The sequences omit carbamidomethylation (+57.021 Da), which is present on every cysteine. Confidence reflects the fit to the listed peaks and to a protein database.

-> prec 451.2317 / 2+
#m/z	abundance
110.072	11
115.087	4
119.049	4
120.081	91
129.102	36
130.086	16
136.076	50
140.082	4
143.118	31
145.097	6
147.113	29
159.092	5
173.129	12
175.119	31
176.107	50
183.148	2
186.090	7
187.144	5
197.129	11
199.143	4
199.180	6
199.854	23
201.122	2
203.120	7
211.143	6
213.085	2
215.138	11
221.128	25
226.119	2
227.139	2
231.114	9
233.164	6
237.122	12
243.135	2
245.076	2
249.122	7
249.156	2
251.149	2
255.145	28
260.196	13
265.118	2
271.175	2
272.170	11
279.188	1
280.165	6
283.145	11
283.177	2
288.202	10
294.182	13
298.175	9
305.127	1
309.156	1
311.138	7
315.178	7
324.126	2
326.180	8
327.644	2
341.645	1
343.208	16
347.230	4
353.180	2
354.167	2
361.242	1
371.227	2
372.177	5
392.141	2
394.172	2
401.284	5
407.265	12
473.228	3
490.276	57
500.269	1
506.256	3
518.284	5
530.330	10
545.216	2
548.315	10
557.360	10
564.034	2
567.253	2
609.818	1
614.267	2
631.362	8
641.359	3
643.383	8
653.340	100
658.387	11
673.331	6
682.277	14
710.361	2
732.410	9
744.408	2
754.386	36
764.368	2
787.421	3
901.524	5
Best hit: FTYFAPR
Estimated confidence: 99%
PTMs: none
Precursor error: -0.6 ppm
Share of listed intensity explained: 48%
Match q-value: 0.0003
Organism: Apis mellifera
Observed mass: 900.449 Da
Residues the ladder does not order: none
Interpreted peaks:
- y5, 653.340
- immonium F, 120.081
- y4, 490.276
- immonium Y, 136.076
- y6, 754.386
- y1, 175.119
- y2-NH3, 255.145
- a2, 221.128
- y3, 343.208
- internal TY-CO, 237.122
- y2, 272.170
- internal YF-CO, 283.145
- b2-H2O, 231.114
- y3-NH3, 326.180
- b2, 249.122
- internal YF, 311.138
- internal TY, 265.118
- b3-H2O, 394.172

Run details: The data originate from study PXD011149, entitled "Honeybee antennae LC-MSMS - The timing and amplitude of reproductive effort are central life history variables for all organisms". Organism: Apis mellifera. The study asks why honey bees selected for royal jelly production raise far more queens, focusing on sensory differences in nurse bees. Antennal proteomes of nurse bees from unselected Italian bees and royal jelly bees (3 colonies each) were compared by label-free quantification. Digestion of the proteins employed trypsin. The mass spectrometer was Q Exactive.